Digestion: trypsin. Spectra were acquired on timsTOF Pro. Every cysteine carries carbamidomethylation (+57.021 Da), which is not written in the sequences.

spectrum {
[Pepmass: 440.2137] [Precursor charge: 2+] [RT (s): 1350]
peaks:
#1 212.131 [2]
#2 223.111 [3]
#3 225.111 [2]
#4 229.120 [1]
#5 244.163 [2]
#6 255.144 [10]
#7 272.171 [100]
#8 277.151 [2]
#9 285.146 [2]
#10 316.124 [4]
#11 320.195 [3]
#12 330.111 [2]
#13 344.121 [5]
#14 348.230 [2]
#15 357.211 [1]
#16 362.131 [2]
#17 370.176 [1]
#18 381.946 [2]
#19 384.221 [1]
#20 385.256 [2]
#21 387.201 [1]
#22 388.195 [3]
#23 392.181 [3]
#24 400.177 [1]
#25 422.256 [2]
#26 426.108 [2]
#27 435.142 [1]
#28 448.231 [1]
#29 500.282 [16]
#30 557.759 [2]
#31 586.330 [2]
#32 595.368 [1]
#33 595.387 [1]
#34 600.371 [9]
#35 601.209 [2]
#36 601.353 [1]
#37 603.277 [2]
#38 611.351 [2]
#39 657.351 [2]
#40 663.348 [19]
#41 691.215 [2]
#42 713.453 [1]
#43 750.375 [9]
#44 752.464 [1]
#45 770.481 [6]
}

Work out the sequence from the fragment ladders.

A neutral mass of 878.413 Da follows from the precursor at m/z 440.2137 with charge 2+.

The y ions, taken from the C-terminus, build up from water plus a proton (19.018):
y2 272.171: +253.153 = a gap (could be P + R, in either order)
y3 387.201: +115.030 = D
y4 500.282: +113.081 = L/I
y5 663.348: +163.066 = Y
y6 750.375: +87.027 = S
Last y ion to MH+: 129.05 = E

Result: ESYLD[253.153 Da], incomplete where a mass is shown. Any L could be I.

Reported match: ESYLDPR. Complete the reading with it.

PR weighs 253.154, for the gap of 253.153.
Its calculated mass is 878.413 Da, and the precursor gives 878.413.

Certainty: 0.99
Fragment ions:
272.17,y(2)
387.20,y(3)
500.28,y(4)
663.35,y(5)
750.38,y(6)
255.14,y(2)-NH3
370.18,y(3)-NH3
362.13,b(3)-H2O
229.12,int. LD
392.18,int. YLD